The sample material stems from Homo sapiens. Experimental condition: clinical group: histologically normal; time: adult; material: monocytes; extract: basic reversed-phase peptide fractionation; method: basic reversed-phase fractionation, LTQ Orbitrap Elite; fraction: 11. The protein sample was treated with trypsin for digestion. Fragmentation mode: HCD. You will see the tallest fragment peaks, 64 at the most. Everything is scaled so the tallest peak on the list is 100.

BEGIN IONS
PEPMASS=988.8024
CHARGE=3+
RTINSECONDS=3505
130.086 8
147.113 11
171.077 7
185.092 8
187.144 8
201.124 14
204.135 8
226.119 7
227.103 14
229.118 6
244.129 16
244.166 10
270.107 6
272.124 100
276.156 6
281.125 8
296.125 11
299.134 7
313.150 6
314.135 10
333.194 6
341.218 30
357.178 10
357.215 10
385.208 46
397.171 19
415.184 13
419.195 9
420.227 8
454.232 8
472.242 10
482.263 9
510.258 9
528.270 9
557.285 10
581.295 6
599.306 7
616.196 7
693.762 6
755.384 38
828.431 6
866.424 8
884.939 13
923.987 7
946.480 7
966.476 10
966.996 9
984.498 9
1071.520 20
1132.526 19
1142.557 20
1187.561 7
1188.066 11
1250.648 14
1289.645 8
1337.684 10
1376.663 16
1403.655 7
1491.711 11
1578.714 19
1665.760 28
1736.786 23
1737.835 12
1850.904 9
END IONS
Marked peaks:
mz,ion
147.113,y1
333.194,y2
420.227,y3
557.285,y4
755.384,y6
984.498,y8
1071.520,y9
1142.557,y10
1289.645,y11
1376.663,y12
1491.711,y13
1578.714,y14
1665.760,y15
1736.786,y16
1132.526,y21²⁺
272.124,b2
385.208,b3
472.242,b4
130.086,y1-NH3
866.424,y7-NH3
966.476,y8-H2O
1187.561,y22-H2O²⁺
1188.066,y22-NH3²⁺
454.232,b4-H2O
244.129,a2
357.215,a3
185.092,internal PS
201.124,internal LS
226.119,internal QP
296.125,internal PSE-H2O
313.150,internal QPS
314.135,internal PSE
415.184,internal PSET
528.270,internal PSETL
599.306,internal PSETLA
Candidate: [Carbamyl]-DLLSTQPSETLASSDSFASTQPTHSWK
Estimated confidence: firm, 99%
Mods: carbamylation on the N-terminus; Elemental formula: C127H194N34O48; Monoisotopic mass: 2963.3785 Da; Precursor error: +2.3 ppm; Explained intensity: 67%; Bond coverage: 18 of 26; From protein: Survival of motor neuron-related-splicing factor 30 (SMNDC1, O75940); Residues: 48-74; Organism: Homo sapiens; Residues whose order the peaks leave open: D1-L2, T5-Q6, P7-L11, T20-Q21, P22-T23